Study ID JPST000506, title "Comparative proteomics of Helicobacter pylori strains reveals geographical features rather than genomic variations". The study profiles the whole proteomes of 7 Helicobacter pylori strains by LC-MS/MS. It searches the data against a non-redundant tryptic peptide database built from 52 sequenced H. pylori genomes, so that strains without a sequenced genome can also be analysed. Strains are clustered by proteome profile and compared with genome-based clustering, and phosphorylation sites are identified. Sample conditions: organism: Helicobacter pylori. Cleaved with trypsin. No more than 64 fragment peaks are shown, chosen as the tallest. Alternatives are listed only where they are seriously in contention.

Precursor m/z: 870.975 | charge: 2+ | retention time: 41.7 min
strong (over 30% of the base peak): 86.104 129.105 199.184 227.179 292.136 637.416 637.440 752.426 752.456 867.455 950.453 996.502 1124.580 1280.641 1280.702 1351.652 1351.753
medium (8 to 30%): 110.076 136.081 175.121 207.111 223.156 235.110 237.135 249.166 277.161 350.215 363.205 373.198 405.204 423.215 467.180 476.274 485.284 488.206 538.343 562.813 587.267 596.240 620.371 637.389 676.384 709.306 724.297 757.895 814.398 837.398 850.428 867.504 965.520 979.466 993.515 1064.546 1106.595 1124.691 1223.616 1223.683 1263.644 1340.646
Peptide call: ILYAGVKEDDVHLLR
Match confidence: very strong, 99%
Other possibilities: -
PTMs: none; Formula: C79H129N21O23; Calculated mass: 1739.9570 Da; Intensity explained: 53%; Bonds covered: 12 of 14; Protein: Cytosol aminopeptidase (pepA, O25294); Position in protein: 57-71; Organism: Helicobacter pylori; Precursor neutral mass: 1739.935 Da; Residues the ladder does not order: none
Annotation: y1 at 175.121, a2 at 199.184, internal YA-CO at 207.111, b2 at 227.179, internal YA at 235.110, internal VH at 237.135, internal LY at 277.161, internal VHL at 350.215, internal KEDD at 488.206, y4 at 538.343, y9++ at 562.813, y5-NH3 at 620.371, y5 at 637.416, y12++ at 676.384, y6 at 752.456, y13++ at 757.895, y7-NH3 at 850.428, y7 at 867.455, y8-NH3 at 979.466, y8 at 996.502, y9-H2O at 1106.595, y9 at 1124.580, y10 at 1223.683, y11-NH3 at 1263.644, y11 at 1280.702, b12 at 1340.646, y12 at 1351.753